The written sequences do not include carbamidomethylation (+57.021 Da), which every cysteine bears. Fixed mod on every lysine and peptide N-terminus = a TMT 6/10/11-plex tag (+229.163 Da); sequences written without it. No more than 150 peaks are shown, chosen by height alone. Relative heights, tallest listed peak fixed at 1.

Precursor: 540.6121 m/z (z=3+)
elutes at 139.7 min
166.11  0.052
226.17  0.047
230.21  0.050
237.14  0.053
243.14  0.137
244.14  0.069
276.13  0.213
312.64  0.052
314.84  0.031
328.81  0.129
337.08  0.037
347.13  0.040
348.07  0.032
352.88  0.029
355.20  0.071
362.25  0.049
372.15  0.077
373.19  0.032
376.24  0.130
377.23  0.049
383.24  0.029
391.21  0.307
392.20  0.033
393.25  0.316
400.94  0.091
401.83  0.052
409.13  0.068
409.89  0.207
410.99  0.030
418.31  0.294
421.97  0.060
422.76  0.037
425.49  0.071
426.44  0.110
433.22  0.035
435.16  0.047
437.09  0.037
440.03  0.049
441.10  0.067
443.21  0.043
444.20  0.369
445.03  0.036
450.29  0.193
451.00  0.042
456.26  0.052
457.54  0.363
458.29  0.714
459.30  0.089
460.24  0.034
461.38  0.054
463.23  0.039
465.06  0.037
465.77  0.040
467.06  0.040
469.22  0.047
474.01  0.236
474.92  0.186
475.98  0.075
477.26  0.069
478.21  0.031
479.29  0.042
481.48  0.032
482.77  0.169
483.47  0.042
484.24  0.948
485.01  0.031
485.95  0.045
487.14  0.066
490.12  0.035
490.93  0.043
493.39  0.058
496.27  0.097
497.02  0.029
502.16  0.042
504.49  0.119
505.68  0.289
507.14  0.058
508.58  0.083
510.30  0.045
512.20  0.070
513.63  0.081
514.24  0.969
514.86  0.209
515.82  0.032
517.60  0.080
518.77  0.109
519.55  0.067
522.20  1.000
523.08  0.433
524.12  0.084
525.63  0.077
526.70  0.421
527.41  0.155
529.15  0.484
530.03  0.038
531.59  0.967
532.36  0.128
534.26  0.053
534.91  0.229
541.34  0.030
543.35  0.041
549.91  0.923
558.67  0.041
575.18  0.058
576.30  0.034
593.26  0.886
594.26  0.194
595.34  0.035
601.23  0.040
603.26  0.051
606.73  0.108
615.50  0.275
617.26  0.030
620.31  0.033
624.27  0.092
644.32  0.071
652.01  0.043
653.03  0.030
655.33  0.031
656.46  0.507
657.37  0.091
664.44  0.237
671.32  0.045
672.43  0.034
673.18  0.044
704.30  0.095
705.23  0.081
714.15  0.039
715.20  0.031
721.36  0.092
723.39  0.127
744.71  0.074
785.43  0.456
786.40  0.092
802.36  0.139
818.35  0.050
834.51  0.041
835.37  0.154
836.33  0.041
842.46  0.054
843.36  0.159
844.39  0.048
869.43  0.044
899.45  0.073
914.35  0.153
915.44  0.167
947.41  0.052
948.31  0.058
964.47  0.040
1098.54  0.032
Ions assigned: y4+ = 522.20, b7++ = 514.24, b8++ = 549.91, y5+ = 593.26, b4+ = 656.46, b5+ = 785.43, y4+ M+1 = 523.08, b2+ = 444.20, b5++ = 393.25, y3+ = 391.21, y7++ = 418.31, b9++ = 615.50, precursor-H2O+++ = 534.91, y2+ = 276.13, y5+ M+1 = 594.26, b6++ = 450.29, y8++ = 482.77, y7+ = 835.37, b11++ = 723.39, y6-NH3+ = 704.30, y6+ = 721.36, b5+ M+1 = 786.40, b4+ M+1 = 657.37, b6+ = 899.45, y7+ M+1 = 836.33, b3+ = 543.35, y8+ = 964.47, b2+ M+1 = 445.03, y3+ M+1 = 392.20, b8+ = 1098.54
Possible identities:
1. VDVLENQAMDTR | 99%
Modifications: only the fixed ones; Error: -2.6 ppm; Intensity explained: 42%; Bond coverage: 10 of 11; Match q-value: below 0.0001; Order not shown by the fragments: V1-D2

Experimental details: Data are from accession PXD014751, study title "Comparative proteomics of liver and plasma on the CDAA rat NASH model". Source species: Rattus norvegicus. Sample details: strain: Han Wistar (RjHan:WI); time: 12 weeks on diet; diet: CDAA and CSAA animals mixed in one TMT plex. Cleavage enzyme: trypsin. Setup: Orbitrap Fusion Lumos, CID. The fragment scans are low resolution (about ±0.5 m/z).